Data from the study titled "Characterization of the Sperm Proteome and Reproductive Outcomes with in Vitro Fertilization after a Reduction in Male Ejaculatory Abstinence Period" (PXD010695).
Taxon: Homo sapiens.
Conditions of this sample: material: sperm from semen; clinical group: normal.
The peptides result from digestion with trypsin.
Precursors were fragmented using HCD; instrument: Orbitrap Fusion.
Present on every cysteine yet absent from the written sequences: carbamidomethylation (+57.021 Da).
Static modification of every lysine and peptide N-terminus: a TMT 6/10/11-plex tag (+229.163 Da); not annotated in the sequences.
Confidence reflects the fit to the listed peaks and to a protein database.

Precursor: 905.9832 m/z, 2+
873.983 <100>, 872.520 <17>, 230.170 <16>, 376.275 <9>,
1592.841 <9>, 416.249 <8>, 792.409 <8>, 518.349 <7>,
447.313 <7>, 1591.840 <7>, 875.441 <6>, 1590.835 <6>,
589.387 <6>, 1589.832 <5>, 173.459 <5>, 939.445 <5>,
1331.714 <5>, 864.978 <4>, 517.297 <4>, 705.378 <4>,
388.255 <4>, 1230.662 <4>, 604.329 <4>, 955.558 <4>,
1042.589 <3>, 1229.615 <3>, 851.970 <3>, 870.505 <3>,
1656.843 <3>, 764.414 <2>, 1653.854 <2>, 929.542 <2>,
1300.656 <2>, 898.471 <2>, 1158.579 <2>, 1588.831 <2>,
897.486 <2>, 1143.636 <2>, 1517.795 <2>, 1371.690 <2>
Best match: WTSTSM[Oxidation]PWAAAK (0.99)
Modifications: oxidation on M6
Molecular formula: C77[13C]8H129N17[15N]2O22S
Calculated monoisotopic mass: 1809.9489 Da
Bond coverage: 10 of 11
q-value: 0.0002
Protein match: Isoaspartyl peptidase/L-asparaginase (ASRGL1, Q7L266)
Measured neutral mass: 1809.952 Da
Fragment matches:
* 873.983 = precursor-64(2+)
* 872.520 = y6
* 230.170 = tag ion
* 376.275 = y1
* 416.249 = b1
* 792.409 = b5
* 518.349 = y3
* 447.313 = y2
* 875.441 = b6-64
* 589.387 = y4
* 939.445 = b6
* 1331.714 = y11-64
* 517.297 = b2
* 705.378 = b4
* 388.255 = a1
* 1230.662 = y10-64
* 604.329 = b3
* 955.558 = y7-64
* 1042.589 = y8-64
* 1229.615 = b9-64
* 764.414 = a5
* 1300.656 = b10-64
* 1158.579 = b8-64
* 1143.636 = y9-64
* 1371.690 = b11-64